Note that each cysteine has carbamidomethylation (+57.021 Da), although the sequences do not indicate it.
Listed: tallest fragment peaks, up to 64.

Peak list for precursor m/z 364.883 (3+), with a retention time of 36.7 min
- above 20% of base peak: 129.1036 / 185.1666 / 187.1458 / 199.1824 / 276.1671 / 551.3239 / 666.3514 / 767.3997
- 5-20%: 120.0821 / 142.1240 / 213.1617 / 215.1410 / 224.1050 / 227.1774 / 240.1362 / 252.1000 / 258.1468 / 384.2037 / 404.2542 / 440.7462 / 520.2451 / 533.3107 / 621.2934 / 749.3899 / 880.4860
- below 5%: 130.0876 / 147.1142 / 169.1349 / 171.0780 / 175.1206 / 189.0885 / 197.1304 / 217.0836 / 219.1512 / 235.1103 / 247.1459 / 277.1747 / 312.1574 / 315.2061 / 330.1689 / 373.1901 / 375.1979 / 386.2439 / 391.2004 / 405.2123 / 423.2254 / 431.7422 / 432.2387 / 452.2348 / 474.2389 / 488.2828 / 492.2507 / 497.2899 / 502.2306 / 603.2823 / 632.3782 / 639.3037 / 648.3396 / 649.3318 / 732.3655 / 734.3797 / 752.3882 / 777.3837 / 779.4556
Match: VIITDFKEK
Confidence in the match: secure, 99%
Mods: none
Theoretical neutral mass: 1091.6227 Da
Precursor neutral mass: 1091.627 Da
Residues the ladder does not order: K7-E8
Peak labels:
imm. F: 120.0821
y1-H2O: 129.1036
y1-NH3: 130.0876
y1: 147.1142
a2: 185.1666
int. IT-CO: 187.1458
int. TD-CO: 189.0885
int. IT-H2O: 197.1304
int. II-CO: 199.1824
b2: 213.1617
int. IT: 215.1410
int. TD: 217.0836
int. II: 227.1774
y2-H2O: 258.1468
y4^2+: 276.1671
int. ITD-H2O: 312.1574
int. ITD: 330.1689
y6-H2O^2+: 375.1979
y6^2+: 384.2037
y3-H2O: 386.2439
int. DFK: 391.2004
y3: 404.2542
y7-H2O^2+: 431.7422
y7^2+: 440.7462
y8-H2O^2+: 488.2828
int. TDFK: 492.2507
y8^2+: 497.2899
int. DFKE: 520.2451
y4-H2O: 533.3107
y4: 551.3239
y5-H2O: 648.3396
y5-NH3: 649.3318
y5: 666.3514
y6-H2O: 749.3899
y6: 767.3997
y7: 880.4860

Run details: Sample species: Homo sapiens. The spectra were recorded with HCD fragmentation.